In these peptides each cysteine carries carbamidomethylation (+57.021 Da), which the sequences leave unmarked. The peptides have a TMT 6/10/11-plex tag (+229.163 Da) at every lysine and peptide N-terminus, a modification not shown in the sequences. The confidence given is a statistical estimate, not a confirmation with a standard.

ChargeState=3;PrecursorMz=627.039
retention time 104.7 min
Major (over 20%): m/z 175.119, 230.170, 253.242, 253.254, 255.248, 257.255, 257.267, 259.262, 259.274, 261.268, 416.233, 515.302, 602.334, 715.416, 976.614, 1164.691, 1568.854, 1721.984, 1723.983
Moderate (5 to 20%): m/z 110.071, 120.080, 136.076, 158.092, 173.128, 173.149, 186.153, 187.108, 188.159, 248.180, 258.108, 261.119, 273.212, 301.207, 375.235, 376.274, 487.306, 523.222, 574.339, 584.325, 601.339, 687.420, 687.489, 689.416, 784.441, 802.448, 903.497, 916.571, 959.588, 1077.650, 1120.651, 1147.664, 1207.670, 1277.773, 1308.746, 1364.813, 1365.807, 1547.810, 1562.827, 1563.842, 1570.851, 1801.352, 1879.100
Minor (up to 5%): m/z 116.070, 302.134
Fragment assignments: [(175.119, "y1 +R"), (375.235, "y3 +SI"), (976.614, "y6 +PFK"), (1077.650, "y7 +T"), (1164.691, "y8 +S"), (1277.773, "y9 +I"), (1364.813, "y10 +S"), (301.207, "b1 +A"), (416.233, "b2 +D"), (515.302, "b3 +V"), (602.334, "b4 +S"), (715.416, "b5 +I"), (802.448, "b6 +S"), (903.497, "b7 +T"), (158.092, "y1-NH3"), (959.588, "y6-NH3"), (1147.664, "y8-NH3"), (574.339, "y8-NH3++"), (584.325, "b4-H2O"), (784.441, "b6-H2O"), (273.212, "a1"), (487.306, "a3"), (687.420, "a5"), (1879.100, "parent"), (302.134, "internal-DVS"), (689.416, "internal-PFKS"), (120.080, "immonium F"), (230.170, "tag ion"), (1365.807, "y10 iso1")]
Leading candidate: ADVSISTPFKSIR (prob. 0.99)
Modified residues: only the fixed ones
Chemical formula: C79[13C]8H145N19[15N]2O24
Monoisotopic mass: 1878.0980 Da
Cleavages seen: 9 of 12
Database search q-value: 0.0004

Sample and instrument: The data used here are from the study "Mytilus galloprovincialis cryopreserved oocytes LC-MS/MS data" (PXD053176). Sample species: Mytilus galloprovincialis. Conditions of this sample: material: oocytes; multiplexed conditions: seawater control, DMSO 1.5 M, ethylene glycol 1.5 M, each cryoprotectant with flash freezing or monitored slow freezing; fraction: 8. The protease used was trypsin. MS instrument: LTQ Orbitrap Elite.